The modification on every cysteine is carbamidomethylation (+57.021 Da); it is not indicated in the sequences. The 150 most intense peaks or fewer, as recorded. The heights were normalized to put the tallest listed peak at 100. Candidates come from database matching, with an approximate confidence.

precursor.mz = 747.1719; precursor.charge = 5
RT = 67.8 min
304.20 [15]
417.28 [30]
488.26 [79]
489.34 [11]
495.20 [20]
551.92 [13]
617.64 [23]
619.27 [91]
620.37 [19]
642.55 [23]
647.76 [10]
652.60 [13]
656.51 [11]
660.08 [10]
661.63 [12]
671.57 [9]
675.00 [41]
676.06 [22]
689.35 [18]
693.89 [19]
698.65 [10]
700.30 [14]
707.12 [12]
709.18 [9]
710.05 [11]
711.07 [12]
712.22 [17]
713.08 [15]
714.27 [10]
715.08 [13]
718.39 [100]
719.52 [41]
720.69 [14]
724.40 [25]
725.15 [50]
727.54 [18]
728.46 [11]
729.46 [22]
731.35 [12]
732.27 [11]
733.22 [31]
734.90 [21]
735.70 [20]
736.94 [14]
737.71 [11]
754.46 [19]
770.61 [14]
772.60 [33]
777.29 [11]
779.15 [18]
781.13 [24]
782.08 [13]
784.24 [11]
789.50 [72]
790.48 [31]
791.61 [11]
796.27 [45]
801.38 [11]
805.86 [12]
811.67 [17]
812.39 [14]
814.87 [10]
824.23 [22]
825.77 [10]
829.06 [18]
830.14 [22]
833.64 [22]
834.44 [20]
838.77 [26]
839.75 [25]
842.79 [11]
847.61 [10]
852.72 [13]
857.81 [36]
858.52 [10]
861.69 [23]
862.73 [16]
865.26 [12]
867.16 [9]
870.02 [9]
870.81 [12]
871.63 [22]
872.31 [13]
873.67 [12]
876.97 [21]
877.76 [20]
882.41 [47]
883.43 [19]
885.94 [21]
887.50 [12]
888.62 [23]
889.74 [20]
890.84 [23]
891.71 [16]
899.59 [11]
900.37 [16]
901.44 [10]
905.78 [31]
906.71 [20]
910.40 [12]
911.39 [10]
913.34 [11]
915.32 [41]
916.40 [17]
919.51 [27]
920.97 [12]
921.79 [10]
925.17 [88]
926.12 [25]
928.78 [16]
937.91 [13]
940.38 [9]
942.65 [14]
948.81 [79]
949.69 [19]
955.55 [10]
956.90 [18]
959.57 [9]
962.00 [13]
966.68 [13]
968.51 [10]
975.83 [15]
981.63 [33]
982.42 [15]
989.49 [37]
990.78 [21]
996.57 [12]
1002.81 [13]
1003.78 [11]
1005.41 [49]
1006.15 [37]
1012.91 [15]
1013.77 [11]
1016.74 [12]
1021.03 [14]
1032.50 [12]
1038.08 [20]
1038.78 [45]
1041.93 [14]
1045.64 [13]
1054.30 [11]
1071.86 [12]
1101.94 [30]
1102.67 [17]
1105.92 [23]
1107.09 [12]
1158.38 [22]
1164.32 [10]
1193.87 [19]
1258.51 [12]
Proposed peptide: GMAEMQKGGVIMDVINAEQ(+0.98)AKIAEEAGAVAVMALER (35%); or GMAEMQKGGVIMDVIN(+0.98)AEQAKIAEEAGAVAVMALER (35%); or GMAEMQKGGVIMDVINAEQAKIAEEAGAVAVMALER selected as M+1 (20%)
Protein's organism: Bacillus subtilis
Labelled peaks for the first candidate: 718.39 (y6) | 619.27 (y5) | 925.17 (b27(3+)) | 488.26 (y4) | 789.50 (y7) | 882.41 (b25(3+)) | 1038.78 (b31(3+)) | 915.32 (y26(3+)) | 719.52 (y6 isotope) | 675.00 (b13(2+)) | 989.49 (b10) | 790.48 (y7 isotope) | 417.28 (y3) | 1038.08 (b20(2+)) | 620.37 (y5 isotope) | 304.20 (y2) | 489.34 (y4 isotope) | 959.57 (y9)

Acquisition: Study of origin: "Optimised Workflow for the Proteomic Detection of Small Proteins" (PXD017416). Species: Bacillus subtilis subsp. subtilis str. 168. Recorded for this sample: strain: 168 trp+; material: cells (intracellular proteins); extract: Arg-C digest; method: LTQ Orbitrap Elite, CID. Fragmented using CID. Low-resolution MS/MS; allow 0.5 m/z on fragment masses.